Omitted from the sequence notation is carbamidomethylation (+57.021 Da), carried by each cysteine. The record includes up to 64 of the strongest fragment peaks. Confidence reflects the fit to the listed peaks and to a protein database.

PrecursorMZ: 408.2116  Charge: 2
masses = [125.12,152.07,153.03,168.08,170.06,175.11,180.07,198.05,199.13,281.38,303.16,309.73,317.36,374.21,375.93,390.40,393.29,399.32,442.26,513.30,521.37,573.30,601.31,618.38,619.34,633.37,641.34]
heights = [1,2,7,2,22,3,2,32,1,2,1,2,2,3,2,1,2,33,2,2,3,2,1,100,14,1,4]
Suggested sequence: QS[-18.0106]PFAQR
Reliability: 90%
Mass error: +0.1 ppm; Share of listed intensity explained: 88%; Bonds covered: 5 of 6; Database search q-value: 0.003; Species: Staphylococcus aureus; Measured neutral mass: 814.409 Da; Order taken from the database: Q1-S2
Identified fragments: a2 (170.06), y1 (175.11), b2 (198.05), y2 (303.16), y3 (374.21), p-18(2+) (399.32), b4 (442.26), b5 (513.30), y4 (521.37), y5 (618.38), y5 13C (619.34), b6 (641.34)

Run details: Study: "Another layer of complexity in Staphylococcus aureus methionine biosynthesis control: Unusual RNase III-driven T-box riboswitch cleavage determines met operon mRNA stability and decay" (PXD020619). Sample source (organism): Staphylococcus aureus subsp. aureus str. Newman. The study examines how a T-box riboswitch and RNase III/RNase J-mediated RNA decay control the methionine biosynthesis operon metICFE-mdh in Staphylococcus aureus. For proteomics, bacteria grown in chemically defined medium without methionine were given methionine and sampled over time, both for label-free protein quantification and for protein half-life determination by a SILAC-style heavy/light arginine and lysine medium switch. Sample details: strain: Newman; material: cells; medium: chemically defined medium without methionine; treatment: methionine addition after methionine deprivation; dose: 10 mM methionine; time: 60 min after methionine addition; method: Orbitrap Elite, label-free. Digestion protease: trypsin. The experiment used CID for fragmentation. Low-resolution MS/MS; allow 0.5 m/z on fragment masses.